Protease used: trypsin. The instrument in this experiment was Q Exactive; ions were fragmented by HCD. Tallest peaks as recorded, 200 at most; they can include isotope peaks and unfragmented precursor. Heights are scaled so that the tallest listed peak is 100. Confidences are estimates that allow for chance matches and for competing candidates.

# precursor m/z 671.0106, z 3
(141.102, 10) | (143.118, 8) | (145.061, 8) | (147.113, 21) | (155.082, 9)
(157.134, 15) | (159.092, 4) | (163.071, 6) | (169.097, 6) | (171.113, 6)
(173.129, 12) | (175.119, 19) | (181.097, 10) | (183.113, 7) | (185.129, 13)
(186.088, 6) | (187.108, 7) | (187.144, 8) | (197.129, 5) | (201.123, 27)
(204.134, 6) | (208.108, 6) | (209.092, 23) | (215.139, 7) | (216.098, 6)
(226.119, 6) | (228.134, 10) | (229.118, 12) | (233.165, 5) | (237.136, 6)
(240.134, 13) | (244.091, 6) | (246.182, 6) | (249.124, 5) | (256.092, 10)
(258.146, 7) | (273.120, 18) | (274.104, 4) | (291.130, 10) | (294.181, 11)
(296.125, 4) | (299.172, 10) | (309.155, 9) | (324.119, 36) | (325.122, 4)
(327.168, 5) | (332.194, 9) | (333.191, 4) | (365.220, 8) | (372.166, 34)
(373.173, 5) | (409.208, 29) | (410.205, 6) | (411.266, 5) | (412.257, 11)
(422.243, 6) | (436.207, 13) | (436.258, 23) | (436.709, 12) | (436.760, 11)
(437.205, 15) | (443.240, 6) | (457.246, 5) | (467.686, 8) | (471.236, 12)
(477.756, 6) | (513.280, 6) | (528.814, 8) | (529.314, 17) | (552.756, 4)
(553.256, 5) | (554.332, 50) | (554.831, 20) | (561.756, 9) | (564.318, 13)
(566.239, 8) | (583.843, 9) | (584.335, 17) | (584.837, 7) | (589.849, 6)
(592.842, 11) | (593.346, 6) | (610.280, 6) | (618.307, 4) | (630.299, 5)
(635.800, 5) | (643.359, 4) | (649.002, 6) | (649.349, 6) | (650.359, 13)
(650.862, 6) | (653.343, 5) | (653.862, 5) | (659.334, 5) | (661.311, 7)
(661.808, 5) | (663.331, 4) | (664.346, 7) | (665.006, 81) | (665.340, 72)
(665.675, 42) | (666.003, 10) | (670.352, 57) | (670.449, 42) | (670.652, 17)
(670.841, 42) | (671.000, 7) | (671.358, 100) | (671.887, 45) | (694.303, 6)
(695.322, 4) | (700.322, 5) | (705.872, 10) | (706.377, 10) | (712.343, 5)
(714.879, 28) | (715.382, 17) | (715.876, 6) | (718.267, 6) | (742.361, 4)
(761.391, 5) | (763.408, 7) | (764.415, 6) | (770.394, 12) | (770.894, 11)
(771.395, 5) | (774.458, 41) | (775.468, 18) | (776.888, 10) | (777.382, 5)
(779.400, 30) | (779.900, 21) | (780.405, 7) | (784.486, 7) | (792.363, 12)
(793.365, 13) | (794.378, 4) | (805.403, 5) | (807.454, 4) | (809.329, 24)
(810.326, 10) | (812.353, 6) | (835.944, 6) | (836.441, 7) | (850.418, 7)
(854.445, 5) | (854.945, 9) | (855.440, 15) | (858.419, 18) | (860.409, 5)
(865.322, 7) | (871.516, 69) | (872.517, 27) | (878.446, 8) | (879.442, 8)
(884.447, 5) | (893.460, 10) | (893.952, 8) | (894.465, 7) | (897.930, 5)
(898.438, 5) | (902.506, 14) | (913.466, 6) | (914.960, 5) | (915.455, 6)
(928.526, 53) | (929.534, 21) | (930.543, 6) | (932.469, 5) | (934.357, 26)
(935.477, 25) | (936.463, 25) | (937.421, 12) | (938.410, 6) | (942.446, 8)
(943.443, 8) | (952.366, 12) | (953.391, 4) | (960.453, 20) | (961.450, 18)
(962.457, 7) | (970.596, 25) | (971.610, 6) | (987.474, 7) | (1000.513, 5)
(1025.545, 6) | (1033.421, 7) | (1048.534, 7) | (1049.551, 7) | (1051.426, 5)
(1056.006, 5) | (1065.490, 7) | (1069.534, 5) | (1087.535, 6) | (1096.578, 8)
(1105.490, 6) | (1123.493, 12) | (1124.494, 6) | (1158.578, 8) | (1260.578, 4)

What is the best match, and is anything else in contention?
QPDLEEDQKGPPIAQAFK, probability 0.99

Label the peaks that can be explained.
147.11 is y1; 155.08 is int. GP; 157.13 is int. IA-CO; 183.11 is y3^2; 185.13 is int. IA; 201.12 is int. DL-CO; 208.11 is b2-H2O; 209.09 is b2-NH3; 216.10 is int. DQ-CO; 226.12 is b2; 229.12 is int. DL; 244.09 is int. DQ; 294.18 is y2; 324.12 is b3-NH3; 325.12 is b3-NH3 iso1; 365.22 is y3; 436.26 is y8^2; 436.76 is y8^2 iso1; 437.21 is b4-NH3; 528.81 is y10^2; 561.76 is b10-H2O^2; 564.32 is y5; 566.24 is b5-NH3; 584.34 is y11-NH3^2; 584.84 is y11-NH3^2 iso1; 592.84 is y11^2; 593.35 is y11^2 iso1; 610.28 is b11-H2O^2; 650.36 is y12^2; 650.86 is y12^2 iso1; 665.01 is p-H2O^3; 665.34 is p-H2O^3 iso1; 665.68 is p-H2O^3 iso2; 666.00 is p-H2O^3 iso3; 694.30 is b6-H2O; 705.87 is y13-H2O^2; 706.38 is y13-NH3^2; 714.88 is y13^2; 715.38 is y13^2 iso1; 770.39 is y14-H2O^2; 770.89 is y14-H2O^2 iso1; 771.40 is y14-H2O^2 iso2; 774.46 is y7; 775.47 is y7 iso1; 779.40 is y14^2; 779.90 is y14^2 iso1; 780.41 is y14^2 iso2; 809.33 is b7-H2O; 810.33 is b7-H2O iso1; 835.94 is y15^2; 836.44 is y15^2 iso1; 850.42 is b16-H2O^2; 871.52 is y8; 872.52 is y8 iso1; 884.45 is y16-H2O^2; 893.46 is y16^2; 928.53 is y9; 929.53 is y9 iso1; 930.54 is y9 iso2; 1065.49 is b9-H2O; 1123.49 is b10-NH3; 1124.49 is b10-NH3 iso1

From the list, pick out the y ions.
y1, y2, y3, y5, y7, y8, y9, y10, y11, y12, y13, y14, y15 and y16.